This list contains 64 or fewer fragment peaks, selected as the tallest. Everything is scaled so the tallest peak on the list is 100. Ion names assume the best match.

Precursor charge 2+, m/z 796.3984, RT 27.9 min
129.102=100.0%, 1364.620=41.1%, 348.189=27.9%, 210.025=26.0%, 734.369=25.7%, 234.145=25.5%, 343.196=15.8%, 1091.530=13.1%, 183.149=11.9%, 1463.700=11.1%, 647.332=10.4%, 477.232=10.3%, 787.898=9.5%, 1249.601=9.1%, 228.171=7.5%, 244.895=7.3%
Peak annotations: y1-H2O at 129.102, b2 at 228.171, y2 at 234.145, b3 at 343.196, y3 at 348.189, y4 at 477.232, y6 at 647.332, y7 at 734.369, p-NH3++ at 787.898, y10 at 1091.530, y12 at 1249.601, y13 at 1364.620, y14 at 1463.700
Match: KVDGTTQQSGIENSK
P(correct): 99%
PTMs: none | Share of listed intensity explained: 87% | Backbone bonds with an ion: 9 of 14 | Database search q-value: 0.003 | Observed mass: 1590.782 Da | Cleavage: one end was not made by the enzyme | Order not fixed by the main ion series: G4-T5, T6-Q8, G10-I11, S14-K15

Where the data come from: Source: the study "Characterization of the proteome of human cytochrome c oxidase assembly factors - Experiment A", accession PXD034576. This sample is of Homo sapiens origin. Proteins were cut into peptides with trypsin. Measured on LTQ Orbitrap.